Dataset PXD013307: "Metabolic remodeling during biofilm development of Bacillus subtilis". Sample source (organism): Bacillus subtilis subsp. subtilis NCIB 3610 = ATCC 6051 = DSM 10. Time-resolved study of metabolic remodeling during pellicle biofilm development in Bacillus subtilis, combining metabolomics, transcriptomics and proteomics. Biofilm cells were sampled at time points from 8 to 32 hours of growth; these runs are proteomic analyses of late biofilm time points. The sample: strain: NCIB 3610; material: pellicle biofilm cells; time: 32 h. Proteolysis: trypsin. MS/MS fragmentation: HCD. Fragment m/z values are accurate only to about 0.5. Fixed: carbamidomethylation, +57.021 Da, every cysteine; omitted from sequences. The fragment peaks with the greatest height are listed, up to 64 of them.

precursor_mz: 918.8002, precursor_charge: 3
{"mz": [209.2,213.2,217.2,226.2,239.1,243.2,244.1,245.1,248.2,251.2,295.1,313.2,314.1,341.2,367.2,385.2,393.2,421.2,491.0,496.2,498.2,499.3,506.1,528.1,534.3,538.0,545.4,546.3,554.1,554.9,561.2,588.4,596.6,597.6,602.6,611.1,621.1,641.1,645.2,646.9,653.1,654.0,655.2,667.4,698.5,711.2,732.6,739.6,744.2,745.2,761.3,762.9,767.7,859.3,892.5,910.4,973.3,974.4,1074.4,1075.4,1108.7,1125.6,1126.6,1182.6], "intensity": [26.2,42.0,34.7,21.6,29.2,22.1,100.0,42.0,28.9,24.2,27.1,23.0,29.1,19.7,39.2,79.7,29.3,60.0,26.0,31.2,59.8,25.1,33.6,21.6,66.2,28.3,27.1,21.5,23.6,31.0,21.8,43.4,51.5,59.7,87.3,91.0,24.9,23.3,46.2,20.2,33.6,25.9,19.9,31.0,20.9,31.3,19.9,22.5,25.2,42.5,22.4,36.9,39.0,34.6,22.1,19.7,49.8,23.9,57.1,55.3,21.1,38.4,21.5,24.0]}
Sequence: VLAHISKDENLIEAFTNDMDIHTK
Est. probability: 99%
Precursor error: +3.4 ppm | Explained intensity: 33% | Bond coverage: 12 of 23 | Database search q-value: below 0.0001 | From protein: DNA polymerase I (polA, O34996) | Location: 665-688 | Taxon: Bacillus subtilis | Precursor neutral mass: 2753.379 Da | Residues the ladder does not order: V1-L2, A3-H4, S6-I12, A14-F15, M19-D20, T23-K24
Assigned peaks: 213.2 is b2+; 248.2 is y2+; 385.2 is y3+; 393.2 is a4+; 421.2 is b4+; 498.2 is y4+; 499.3 is y4+ isotope; 534.3 is b5+; 538.0 is y9++; 561.2 is b15+++; 646.9 is y11++; 667.4 is b12++; 711.2 is y12++; 744.2 is y6+; 767.7 is y13++ or b14++; 859.3 is y7+; 973.3 is y8+; 974.4 is y8+ isotope; 1074.4 is y9+